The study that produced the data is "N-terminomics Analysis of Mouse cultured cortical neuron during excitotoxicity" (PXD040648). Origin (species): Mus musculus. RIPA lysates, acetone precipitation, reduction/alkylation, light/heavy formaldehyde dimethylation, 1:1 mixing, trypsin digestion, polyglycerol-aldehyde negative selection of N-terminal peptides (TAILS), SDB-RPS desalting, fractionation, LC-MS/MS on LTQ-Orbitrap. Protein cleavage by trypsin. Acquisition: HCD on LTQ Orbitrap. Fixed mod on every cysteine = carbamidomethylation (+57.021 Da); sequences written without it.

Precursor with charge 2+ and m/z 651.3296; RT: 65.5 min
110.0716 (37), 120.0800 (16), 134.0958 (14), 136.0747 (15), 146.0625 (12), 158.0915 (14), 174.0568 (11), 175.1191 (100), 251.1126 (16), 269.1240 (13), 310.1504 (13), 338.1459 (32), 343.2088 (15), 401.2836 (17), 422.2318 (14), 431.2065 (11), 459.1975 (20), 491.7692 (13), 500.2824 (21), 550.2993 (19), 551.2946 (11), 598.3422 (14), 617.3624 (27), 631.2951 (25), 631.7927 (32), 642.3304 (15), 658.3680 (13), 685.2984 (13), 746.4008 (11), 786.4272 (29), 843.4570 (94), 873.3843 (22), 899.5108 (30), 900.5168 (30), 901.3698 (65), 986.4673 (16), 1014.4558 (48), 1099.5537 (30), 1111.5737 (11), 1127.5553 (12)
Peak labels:
175.1191	y1
401.2836	y3
617.3624	y5
746.4008	y6
843.4570	y7
422.2318	y7^2+
500.2824	y8^2+
174.0568	b1
459.1975	b3
685.2984	b5
901.3698	b7
1014.4558	b8
158.0915	y1-NH3
491.7692	y8-NH3^2+
1111.5737	y9-NH3
146.0625	a1
431.2065	a3
986.4673	a8
642.3304	p-H2O^2+
First choice: [+42.0106]-MERPESELIR [99%]
Precursor error: +0.1 ppm | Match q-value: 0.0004 | Protein match: Neuroglobin (Ngb, Q9ER97) | Position in protein: 1-10 | Order not shown by the fragments: S6-E7